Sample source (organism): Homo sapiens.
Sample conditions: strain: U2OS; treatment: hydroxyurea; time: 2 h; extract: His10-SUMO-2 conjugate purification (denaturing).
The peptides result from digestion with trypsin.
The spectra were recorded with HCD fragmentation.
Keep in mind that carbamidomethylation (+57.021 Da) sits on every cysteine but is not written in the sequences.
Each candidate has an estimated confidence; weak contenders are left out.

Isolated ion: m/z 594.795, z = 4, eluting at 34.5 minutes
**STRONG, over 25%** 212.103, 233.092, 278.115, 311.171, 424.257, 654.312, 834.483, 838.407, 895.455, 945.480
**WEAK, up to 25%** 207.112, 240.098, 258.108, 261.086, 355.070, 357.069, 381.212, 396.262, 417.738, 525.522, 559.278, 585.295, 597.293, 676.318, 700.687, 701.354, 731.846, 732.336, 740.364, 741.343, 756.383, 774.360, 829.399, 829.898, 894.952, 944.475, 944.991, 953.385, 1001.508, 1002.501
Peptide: YNPNVLPVQCTGKRDEDKDK
P(correct): 90%
Modifications: only the fixed ones | Elemental formula: C100H162N30O35S | Share of listed intensity explained: 52% | Bonds covered: 7 of 19 | Source protein: Sodium/potassium-transporting ATPase subunit beta-1 (ATP1B1, P05026) | Residues: 204-223 | Protein's organism: Homo sapiens
Annotation: y14^2 at 838.407, int. PNV at 311.171, y5^3 at 212.103, b2 at 278.115, int. PNVL at 424.257, y15^2+i at 895.455, y14-NH3^2 at 829.898, y11^2 at 676.318, y16^2 at 944.475, y18^4 at 525.522, y14^3 at 559.278, y15^2 at 894.952, b2-NH3 at 261.086, b6 at 701.354, y17^2 at 1001.508, y12-NH3^2 at 731.846, y14-H2O^2 at 829.399